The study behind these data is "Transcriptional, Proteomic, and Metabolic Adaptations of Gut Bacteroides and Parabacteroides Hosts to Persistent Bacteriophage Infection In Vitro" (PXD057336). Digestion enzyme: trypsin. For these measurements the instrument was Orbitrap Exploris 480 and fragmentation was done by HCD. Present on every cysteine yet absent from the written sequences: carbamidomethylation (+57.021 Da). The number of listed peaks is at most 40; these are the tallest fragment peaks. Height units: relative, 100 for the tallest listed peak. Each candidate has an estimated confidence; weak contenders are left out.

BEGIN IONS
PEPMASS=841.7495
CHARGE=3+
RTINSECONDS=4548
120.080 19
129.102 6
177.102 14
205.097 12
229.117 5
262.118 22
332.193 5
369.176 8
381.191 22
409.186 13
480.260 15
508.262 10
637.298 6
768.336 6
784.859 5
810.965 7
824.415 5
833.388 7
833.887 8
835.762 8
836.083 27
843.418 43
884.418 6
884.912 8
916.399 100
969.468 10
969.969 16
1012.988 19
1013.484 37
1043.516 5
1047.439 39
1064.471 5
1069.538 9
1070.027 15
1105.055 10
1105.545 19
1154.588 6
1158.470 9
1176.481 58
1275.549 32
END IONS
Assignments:
120.08	immonium F
369.18	b4-NH3
833.89	y16++
835.76	precursor-H2O+++
836.08	precursor-NH3+++
884.42	y17++
884.91	y17++ iso1
969.47	y19++
969.97	y19++ iso1
1012.99	y20++
1013.48	y20++ iso1
1069.54	y21++
1105.06	y22++
1154.59	y23++
Sequence: QSVALSGLTVAESFRDQGAETGGSR
Chance of being right: 0.90
Modifications: none | Calculated mass: 2522.2361 Da | Error: -3.7 ppm | Share of listed intensity explained: 28% | Backbone bonds with an ion: 7 of 24 | Source protein: ATP synthase subunit beta (atpD, A0A414L9H7) | Residues: 252-276 | Protein's organism: Bacteroides intestinalis | Neutral mass: 2522.227 Da | Order not shown by the fragments: Q1-S2, G7-L8, V10-R25
Probably co-isolated: GFGFVEMPNDEEGQK, charge 2, m/z 842.36; its peaks: b2 205.10, b3 262.12, y3 332.19, b4 409.19, b6 637.30, b7 768.34, y8 916.40, y9 1047.44, y10 1176.48, y11 1275.55